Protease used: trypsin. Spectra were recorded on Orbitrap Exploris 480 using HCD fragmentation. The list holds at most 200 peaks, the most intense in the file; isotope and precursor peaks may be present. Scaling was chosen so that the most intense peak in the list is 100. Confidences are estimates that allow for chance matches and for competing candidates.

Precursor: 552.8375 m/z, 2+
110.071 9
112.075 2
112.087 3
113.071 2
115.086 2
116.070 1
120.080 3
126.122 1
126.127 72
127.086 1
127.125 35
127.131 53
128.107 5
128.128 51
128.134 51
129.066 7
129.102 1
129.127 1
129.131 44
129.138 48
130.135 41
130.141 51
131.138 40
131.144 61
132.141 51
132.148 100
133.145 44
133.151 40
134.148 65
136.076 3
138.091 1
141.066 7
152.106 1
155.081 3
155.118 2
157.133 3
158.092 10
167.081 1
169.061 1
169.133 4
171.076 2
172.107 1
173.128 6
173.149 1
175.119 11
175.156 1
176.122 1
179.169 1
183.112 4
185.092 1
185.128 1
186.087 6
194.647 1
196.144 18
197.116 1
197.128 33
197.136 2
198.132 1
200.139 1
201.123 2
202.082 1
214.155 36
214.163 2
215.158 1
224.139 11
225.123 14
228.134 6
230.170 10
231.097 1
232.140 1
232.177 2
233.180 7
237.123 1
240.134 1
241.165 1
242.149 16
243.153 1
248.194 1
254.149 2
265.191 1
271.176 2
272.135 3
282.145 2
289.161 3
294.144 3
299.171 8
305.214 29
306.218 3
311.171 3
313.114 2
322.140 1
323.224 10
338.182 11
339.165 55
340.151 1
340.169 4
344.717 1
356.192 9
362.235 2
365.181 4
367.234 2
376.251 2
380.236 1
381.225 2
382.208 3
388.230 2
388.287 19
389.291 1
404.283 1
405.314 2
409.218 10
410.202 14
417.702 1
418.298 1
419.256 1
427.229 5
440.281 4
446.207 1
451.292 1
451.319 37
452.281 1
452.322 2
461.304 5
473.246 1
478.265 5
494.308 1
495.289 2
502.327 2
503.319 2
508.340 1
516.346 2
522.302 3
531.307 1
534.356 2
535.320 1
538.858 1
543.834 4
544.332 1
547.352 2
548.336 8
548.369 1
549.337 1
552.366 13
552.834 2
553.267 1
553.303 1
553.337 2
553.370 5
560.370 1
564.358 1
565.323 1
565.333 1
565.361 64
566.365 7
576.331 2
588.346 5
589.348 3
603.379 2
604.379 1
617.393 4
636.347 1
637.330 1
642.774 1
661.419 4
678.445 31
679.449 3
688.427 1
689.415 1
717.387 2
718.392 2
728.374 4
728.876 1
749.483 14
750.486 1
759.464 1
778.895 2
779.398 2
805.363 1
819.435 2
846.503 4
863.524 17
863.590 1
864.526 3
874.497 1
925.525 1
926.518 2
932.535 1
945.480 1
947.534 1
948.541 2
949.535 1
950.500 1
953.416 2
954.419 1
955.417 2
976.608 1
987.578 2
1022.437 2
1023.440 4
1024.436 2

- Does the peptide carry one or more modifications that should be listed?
  Yes. The peptide carries the following: a TMTpro tag on K7.

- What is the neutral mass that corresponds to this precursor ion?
  1103.660 Da. Working: subtract the proton mass 1.00728 from the m/z, then multiply by 2.

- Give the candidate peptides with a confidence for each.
  QLNALNK[TMTpro]
ID confidence: 0.99
Alternative assignments: -

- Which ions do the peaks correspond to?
  tag reporter at 132.148, tag reporter at 126.127, tag reporter at 134.148, y2 at 565.361, tag reporter at 131.144, b3-NH3 at 339.165, tag reporter at 127.131, tag reporter at 128.128, tag reporter at 132.141, tag reporter at 128.134, tag reporter at 130.141, tag reporter at 129.138, tag reporter at 129.131, tag reporter at 133.145, tag reporter at 130.135, tag reporter at 131.138, tag reporter at 133.151, y1 at 451.319, a2 at 214.155, tag reporter at 127.125, y3 at 678.445, tag ion at 305.214, y5 at 863.524, b2 at 242.149, b4-NH3 at 410.202, b2-NH3 at 225.123, y4 at 749.483, b2-H2O at 224.139, b3-H2O at 338.182, NA-CO internal at 158.092, b4-H2O at 409.218, b3 at 356.192, LNA internal at 299.171, y2-NH3 at 548.336, y2 isotope at 566.365, NA internal at 186.087, LN internal at 228.134, b4 at 427.229, y5-NH3 at 846.503, parent-H2O 2+ at 543.834, b3-NH3 isotope at 340.169, y3-NH3 at 661.419, y3 isotope at 679.449, AL-CO internal at 157.133, b5-H2O at 522.302, y5 isotope at 864.526, tag ion isotope at 306.218, y2-H2O at 547.352, y1 isotope at 452.322, parent 2+ at 552.834, parent 2+ isotope at 553.337, AL internal at 185.128, y4 isotope at 750.486, parent-H2O 2+ isotope at 544.332, a2 isotope at 215.158, b6-NH3 at 637.330, b6-H2O at 636.347, y2-NH3 isotope at 549.337, b2 isotope at 243.153, tag reporter at 129.127, y6 at 976.608, tag reporter at 126.122, LN-CO internal at 200.139

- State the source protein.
  Aldo-keto reductase family 1 member A1 (AKR1A1, P14550), residues 288 to 294 (not unique: other genes encoding it, 1).

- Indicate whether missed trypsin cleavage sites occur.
  None.